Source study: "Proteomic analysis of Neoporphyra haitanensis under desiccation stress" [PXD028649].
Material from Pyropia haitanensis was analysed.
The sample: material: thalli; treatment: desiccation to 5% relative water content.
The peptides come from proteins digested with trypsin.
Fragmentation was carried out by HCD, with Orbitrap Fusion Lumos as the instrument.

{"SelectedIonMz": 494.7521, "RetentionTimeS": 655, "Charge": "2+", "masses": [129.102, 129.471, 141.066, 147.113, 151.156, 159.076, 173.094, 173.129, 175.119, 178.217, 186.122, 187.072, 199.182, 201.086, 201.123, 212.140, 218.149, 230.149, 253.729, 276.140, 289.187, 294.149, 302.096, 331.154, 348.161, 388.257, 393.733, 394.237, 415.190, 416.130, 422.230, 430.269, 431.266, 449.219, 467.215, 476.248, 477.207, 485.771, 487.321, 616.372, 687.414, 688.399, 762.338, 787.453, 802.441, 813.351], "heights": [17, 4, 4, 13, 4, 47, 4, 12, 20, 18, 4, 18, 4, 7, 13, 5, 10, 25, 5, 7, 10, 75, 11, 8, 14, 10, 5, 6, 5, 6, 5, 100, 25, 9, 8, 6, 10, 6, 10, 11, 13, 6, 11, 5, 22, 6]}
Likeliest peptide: DADAEVVAAK
Chance of being right: 99%
Elemental formula: C41H69N11O17 | Calculated monoisotopic mass: 987.4873 Da | Error: +2.4 ppm | Matched intensity: 32% | Cleavages seen: 8 of 9 | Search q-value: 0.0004 | From protein: Uncharacterized protein (I4F81_003858, A0ACC3BTB3) | Residues whose order the peaks leave open: D1-A2
Ions assigned: y1-H2O+ 129.102, y1+ 147.113, a2+ 159.076, b2+ 187.072, y2-NH3+ 201.123, y2+ 218.149, y3+ 289.187, b3+ 302.096, y4+ 388.257, y5+ 487.321, y6+ 616.372, y7+ 687.414, y8+ 802.441